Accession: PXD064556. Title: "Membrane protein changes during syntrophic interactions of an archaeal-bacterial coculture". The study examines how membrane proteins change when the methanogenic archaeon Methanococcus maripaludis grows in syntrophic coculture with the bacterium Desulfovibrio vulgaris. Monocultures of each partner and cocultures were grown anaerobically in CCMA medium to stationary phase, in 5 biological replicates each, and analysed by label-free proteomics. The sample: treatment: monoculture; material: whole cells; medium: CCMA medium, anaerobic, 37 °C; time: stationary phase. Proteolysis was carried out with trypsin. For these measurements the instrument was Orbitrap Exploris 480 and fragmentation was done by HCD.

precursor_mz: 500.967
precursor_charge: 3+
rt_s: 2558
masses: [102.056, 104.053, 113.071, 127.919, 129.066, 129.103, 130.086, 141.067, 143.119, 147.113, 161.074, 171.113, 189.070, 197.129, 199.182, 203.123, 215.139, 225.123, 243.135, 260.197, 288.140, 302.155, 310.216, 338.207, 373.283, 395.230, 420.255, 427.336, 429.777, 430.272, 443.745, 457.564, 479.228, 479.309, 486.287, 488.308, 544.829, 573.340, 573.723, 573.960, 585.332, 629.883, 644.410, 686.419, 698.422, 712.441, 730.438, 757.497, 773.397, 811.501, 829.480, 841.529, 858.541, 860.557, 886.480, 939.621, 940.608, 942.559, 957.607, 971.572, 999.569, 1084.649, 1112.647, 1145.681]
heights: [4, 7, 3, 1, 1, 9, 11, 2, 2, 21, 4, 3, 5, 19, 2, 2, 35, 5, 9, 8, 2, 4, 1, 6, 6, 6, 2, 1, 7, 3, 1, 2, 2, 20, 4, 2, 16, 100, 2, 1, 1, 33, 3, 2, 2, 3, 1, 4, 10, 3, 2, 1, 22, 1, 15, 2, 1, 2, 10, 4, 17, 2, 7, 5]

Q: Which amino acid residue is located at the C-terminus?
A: K (lysine).

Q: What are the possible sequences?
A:
1. ELLGMVTLRDILK: 0.99

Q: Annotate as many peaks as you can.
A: [(147.113, "y1 +K"), (260.197, "y2 +L"), (373.283, "y3 +I"), (488.308, "y4 +D"), (644.410, "y5 +R"), (757.497, "y6 +L"), (858.541, "y7 +T"), (429.777, "y7++"), (957.607, "y8 +V"), (479.309, "y8++"), (544.829, "y9++ +M"), (1145.681, "y10 +G"), (573.340, "y10++"), (629.883, "y11++ +L"), (420.255, "y11+++"), (686.419, "y12++ +L"), (243.135, "b2 +EL"), (129.103, "y1-H2O"), (130.086, "y1-NH3"), (225.123, "b2-H2O"), (338.207, "b3-H2O"), (395.230, "b4-H2O"), (102.056, "a1"), (215.139, "a2"), (143.119, "int LG-CO"), (161.074, "int GM-CO"), (171.113, "int LG"), (189.070, "int GM"), (288.140, "int GMV"), (302.155, "int LGM"), (104.053, "immonium M")]